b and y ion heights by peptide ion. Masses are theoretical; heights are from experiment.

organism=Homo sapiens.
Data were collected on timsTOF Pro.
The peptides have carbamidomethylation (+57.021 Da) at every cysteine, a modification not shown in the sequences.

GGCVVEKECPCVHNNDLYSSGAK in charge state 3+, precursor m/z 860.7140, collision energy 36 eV
```text
275.081(49) [b3],
374.149(82) [b4],
602.260(92) [b6],
603.281(94) [y11 2+],
638.760(100) [b11 2+],
725.383(58) [y7],
756.823(92) [b13 2+],
840.410(45) [y8],
861.372(99) [y15 2+],
989.941(65) [y17 2+],
1054.462(87) [y18 2+],
1066.453(17) [b18 2+],
1068.496(67) [y10],
1103.996(49) [y19 2+],
1109.969(81) [b19 2+],
1205.555(54) [y11],
1217.515(86) [b22 2+]
```

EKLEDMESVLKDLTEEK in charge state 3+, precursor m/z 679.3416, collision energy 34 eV
```text
258.145(60) [b2],
371.229(49) [b3],
431.729(58) [y7 2+],
488.271(78) [y8 2+],
506.246(64) [y4],
581.322(59) [y10 2+],
615.298(67) [b5],
619.330(49) [y5],
645.843(58) [y11 2+],
711.363(34) [y12 2+],
734.357(49) [y6],
746.339(50) [b6],
765.890(80) [b13 2+],
768.877(96) [y13 2+],
816.413(41) [b14 2+],
833.398(80) [y14 2+],
862.452(15) [y7],
875.382(30) [b7],
880.935(100) [b15 2+],
889.940(92) [y15 2+],
962.414(30) [b8],
975.536(20) [y8],
1061.482(33) [b9],
1290.679(30) [y11]
```

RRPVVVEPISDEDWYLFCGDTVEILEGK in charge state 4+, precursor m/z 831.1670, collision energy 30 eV
```text
333.177(46) [y3],
446.261(36) [y4],
559.345(77) [y5],
610.795(75) [y11 2+],
624.857(37) [b11 2+],
684.329(62) [y12 2+],
689.378(52) [b12 2+],
746.891(56) [b13 2+],
839.931(99) [b14 2+],
888.504(59) [y8],
921.463(49) [b15 2+],
978.005(64) [b16 2+],
1051.539(100) [b17 2+],
1060.552(31) [y10],
1160.065(38) [b19 2+],
1220.583(38) [y11],
1317.636(45) [b22 2+],
1480.735(21) [y13]
```

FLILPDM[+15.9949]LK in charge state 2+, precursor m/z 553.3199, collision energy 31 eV
```text
261.160(52) [b2],
374.244(35) [b3],
407.232(27) [y3],
619.312(100) [y5],
732.396(48) [y6],
845.480(43) [y7],
958.564(12) [y8]
```

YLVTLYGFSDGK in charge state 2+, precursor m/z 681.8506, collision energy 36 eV
```text
277.155(31) [b2],
376.223(20) [b3],
406.193(43) [y4],
477.271(29) [b4],
553.262(17) [y5],
610.283(25) [y6],
773.346(45) [y7],
886.430(31) [y8],
987.478(100) [y9],
1086.547(36) [y10],
1199.631(17) [y11]
```

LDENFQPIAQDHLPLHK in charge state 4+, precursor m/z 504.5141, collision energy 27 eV
```text
472.204(58) [b4],
494.272(38) [y8 2+],
494.309(73) [y4],
529.791(94) [y9 2+],
586.333(81) [y10 2+],
619.272(49) [b5],
634.859(100) [y11 2+],
744.452(23) [y6],
772.423(30) [y13 2+],
987.537(8) [y8],
1058.574(35) [y9]
```

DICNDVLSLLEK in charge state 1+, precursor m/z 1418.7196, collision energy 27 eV
```text
502.324(37) [y4],
618.219(100) [b5],
702.440(41) [y6],
717.287(72) [b6],
830.371(28) [b7],
917.403(35) [b8],
1030.487(30) [b9]
```

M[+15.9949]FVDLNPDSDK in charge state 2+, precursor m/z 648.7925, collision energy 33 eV
```text
349.172(64) [y3],
394.180(42) [b3],
464.199(79) [y4],
509.206(90) [b4],
561.251(72) [y5],
675.294(100) [y6],
736.333(80) [b6],
788.378(61) [y7],
903.405(62) [y8],
1002.474(46) [y9],
1149.542(64) [y10]
```

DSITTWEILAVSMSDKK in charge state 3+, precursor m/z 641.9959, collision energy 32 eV
```text
417.198(26) [b4],
477.267(22) [y4],
608.307(43) [y5],
695.339(100) [y6],
703.871(35) [y12 2+],
704.325(8) [b6],
754.395(32) [y13 2+],
794.408(31) [y7],
804.919(43) [y14 2+],
861.461(36) [y15 2+],
865.445(53) [y8],
978.529(15) [y9],
1091.613(32) [y10],
1220.656(37) [y11],
1406.735(23) [y12]
```

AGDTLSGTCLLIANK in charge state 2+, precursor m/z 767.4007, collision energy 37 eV
```text
332.193(56) [y3],
445.277(35) [y4],
458.225(35) [b5],
545.257(43) [b6],
558.361(37) [y5],
671.445(21) [y6],
831.476(28) [y7],
932.523(10) [y8],
976.440(34) [b10],
989.545(64) [y9],
1076.577(100) [y10],
1089.525(42) [b11],
1189.661(47) [y11],
1290.709(20) [y12]
```